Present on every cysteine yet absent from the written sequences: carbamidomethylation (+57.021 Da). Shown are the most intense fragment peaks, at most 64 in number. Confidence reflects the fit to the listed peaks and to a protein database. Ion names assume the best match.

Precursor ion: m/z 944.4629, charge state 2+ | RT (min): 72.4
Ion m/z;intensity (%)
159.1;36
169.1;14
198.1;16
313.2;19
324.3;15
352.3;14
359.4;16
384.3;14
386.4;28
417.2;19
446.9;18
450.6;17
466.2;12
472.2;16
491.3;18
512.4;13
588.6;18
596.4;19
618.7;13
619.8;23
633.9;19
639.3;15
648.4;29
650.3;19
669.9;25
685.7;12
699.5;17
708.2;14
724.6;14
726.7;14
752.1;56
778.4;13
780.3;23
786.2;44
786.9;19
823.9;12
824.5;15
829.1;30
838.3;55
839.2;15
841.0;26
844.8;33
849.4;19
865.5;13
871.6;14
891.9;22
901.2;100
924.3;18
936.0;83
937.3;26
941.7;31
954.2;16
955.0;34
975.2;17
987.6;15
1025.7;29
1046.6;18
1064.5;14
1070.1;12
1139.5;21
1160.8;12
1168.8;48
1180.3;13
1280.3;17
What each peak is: 359.4 y3, 619.8 y5, 844.8 y7, 941.7 y8, 752.1 y12(2+), 386.4 b3, 159.1 W immonium
Proposed peptides:
1) QAWPDWYPPKEMIAR	very likely
Error: -1.3 ppm | Explained intensity: 15% | Bond coverage: 5 of 14 | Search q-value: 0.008 | Precursor neutral mass: 1886.911 Da | Residues the ladder does not order: Q1-W3, P4-Y7, P9-K10, E11-M12, I13-R15

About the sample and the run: The sample comes from Methylorubrum extorquens PA1. The sample: strain: PA1; material: bacterial cells. Digestion protease: trypsin. Instrument: Orbitrap Fusion, HCD. Fragment masses are of low resolution, good to about 0.5 m/z.